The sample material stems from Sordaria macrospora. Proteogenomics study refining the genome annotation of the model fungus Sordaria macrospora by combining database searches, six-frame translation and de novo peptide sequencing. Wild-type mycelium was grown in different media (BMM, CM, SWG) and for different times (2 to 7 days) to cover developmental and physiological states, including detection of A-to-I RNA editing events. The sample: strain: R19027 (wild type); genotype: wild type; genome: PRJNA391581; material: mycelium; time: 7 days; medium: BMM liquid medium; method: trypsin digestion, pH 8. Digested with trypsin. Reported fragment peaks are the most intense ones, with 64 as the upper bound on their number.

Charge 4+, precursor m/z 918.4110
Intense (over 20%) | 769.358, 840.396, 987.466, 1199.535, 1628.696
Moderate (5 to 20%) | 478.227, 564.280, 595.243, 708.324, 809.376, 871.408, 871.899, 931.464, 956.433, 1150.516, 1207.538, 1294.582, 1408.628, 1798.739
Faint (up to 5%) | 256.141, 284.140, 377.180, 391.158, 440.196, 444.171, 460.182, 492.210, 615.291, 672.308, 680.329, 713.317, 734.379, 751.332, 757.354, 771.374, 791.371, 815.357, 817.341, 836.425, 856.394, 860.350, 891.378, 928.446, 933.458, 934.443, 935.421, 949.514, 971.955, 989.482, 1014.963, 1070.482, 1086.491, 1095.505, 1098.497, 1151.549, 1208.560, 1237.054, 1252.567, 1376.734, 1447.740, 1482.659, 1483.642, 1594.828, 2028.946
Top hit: C[Pyro-carbamidomethyl]KHWITFNEPWC[Carbamidomethyl]SSILGYNSGYFAPGHTSDR (70%)
Peak labels:
284.140  internal-PW
377.180  y3
391.158  b3-H2O
444.171  internal-PWC[Carbamidomethyl]
478.227  y4
492.210  internal-TFNE
595.243  b4
615.291  y5
672.308  y6
680.329  a5
708.324  b5
769.358  y7
791.371  b6-H2O
809.376  b6
840.396  y8
871.408  y16²⁺
928.446  a7
956.433  b7
987.466  y9
1014.963  y19²⁺
1070.482  b8
1086.491  y20-NH3²⁺
1150.516  y10
1199.535  b9
1207.538  y11
1252.567  b21-NH3²⁺
1294.582  y12
1408.628  y13
1482.659  b11
1628.696  y15
1798.739  b14-H2O
2028.946  y19